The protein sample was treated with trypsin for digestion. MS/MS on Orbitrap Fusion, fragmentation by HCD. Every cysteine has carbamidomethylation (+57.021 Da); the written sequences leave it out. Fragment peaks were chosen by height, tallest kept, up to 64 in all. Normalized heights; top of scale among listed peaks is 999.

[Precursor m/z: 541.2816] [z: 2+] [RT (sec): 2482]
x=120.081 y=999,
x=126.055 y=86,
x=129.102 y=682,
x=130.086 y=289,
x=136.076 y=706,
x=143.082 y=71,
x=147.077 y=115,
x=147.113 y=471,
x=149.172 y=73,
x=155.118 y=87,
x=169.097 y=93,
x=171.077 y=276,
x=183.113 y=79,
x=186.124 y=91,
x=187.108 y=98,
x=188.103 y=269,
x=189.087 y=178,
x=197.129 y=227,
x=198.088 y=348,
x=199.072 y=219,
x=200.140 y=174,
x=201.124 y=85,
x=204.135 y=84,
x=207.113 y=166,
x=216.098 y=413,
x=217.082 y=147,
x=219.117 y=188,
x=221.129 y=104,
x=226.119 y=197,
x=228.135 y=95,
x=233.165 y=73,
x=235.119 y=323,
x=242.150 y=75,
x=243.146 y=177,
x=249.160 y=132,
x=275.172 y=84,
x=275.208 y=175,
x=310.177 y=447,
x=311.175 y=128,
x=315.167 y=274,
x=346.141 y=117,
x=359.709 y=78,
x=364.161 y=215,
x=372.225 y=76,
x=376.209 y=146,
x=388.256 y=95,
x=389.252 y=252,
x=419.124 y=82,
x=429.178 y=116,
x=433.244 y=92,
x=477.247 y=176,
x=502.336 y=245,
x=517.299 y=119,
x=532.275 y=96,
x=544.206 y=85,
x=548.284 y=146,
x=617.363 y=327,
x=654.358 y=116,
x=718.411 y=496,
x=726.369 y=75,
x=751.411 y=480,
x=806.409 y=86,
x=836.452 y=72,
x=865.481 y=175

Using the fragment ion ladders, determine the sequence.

Precursor at m/z 541.2816 and 2+, hence neutral mass 1080.549 Da.

From a start of water plus a proton (19.018), the y ions read from the C-terminal end:
y1 147.113: +128.095 = K
y2 275.208: +128.095 = K
y3 389.252: +114.044 = N
y4 502.336: +113.084 = L/I
y5 617.363: +115.027 = D
y6 718.411: +101.048 = T
y7 865.481: +147.070 = F
What remains between the final y ion and the whole peptide (MH+)? 216.07 = tentatively D + T, or E + S, order unknown

These steps get as far as [216.07]FTDLNKK, leaving the gaps open. L is written for L/I.

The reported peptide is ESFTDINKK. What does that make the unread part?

- ES: calculated 216.075, observed 216.07
Its calculated mass is 1080.545 Da, and the precursor gives 1080.549.

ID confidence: very strong
Peaks accounted for: 147.113 y1, 275.208 y2, 389.252 y3, 502.336 y4, 617.363 y5, 718.411 y6, 359.709 y6^2+, 865.481 y7, 433.244 y7^2+, 217.082 b2, 129.102 y1-18, 130.086 y1-17, 372.225 y3-17, 199.072 b2-18, 346.141 b3-18, 189.087 a2, 532.275 precursor-18^2+, 120.081 imm F